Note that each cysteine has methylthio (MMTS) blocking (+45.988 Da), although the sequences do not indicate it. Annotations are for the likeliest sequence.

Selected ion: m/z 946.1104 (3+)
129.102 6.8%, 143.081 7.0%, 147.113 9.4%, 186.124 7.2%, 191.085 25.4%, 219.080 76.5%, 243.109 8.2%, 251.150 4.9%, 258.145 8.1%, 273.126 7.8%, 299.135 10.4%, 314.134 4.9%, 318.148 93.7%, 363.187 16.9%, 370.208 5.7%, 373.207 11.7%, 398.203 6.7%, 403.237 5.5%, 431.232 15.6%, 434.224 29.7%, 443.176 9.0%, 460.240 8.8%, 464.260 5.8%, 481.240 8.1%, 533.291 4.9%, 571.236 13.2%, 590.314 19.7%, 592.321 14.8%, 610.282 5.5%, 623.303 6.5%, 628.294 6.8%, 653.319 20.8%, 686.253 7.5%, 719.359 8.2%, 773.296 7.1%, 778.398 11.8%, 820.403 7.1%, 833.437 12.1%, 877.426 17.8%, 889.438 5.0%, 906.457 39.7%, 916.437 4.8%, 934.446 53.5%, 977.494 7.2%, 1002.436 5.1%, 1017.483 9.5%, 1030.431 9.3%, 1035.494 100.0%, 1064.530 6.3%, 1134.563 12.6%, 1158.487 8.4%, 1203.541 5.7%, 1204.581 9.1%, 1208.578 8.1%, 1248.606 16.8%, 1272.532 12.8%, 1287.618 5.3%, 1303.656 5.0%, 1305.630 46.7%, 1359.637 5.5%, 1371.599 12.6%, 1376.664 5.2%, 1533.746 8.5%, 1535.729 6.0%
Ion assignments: 129.102 -> y1-H2O+, 147.113 -> y1+, 191.085 -> a2+, 219.080 -> b2+, 243.109 -> int. QN, 258.145 -> y2-H2O+, 314.134 -> int. PSE, 318.148 -> b3+, 363.187 -> y3+, 403.237 -> a4+, 431.232 -> b4+, 434.224 -> y4+, 443.176 -> int. PSEE, 533.291 -> y5+, 590.314 -> y6+, 719.359 -> y7+, 820.403 -> y8+, 877.426 -> y9+, 916.437 -> y10-H2O+, 934.446 -> y10+, 1002.436 -> b9+, 1017.483 -> y11-H2O+, 1035.494 -> y11+, 1134.563 -> y12+, 1248.606 -> y13+, 1272.532 -> b12-H2O+, 1359.637 -> y14-NH3+, 1376.664 -> y14+
Shortlist:
* SMVLPSEEQ[+0.9840]NSSGLQNVTGGTEGVASEK (possible, 50%)
* SMVLPSEEQN[+0.9840]SSGLQNVTGGTEGVASEK (unlikely, 30%)
* another sequence or form (unlikely, 20%)

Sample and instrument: Sample source (organism): Marchantia polymorpha. The digesting enzyme was trypsin. The fragmentation method was HCD, and the measurements were made on Orbitrap Exploris 480.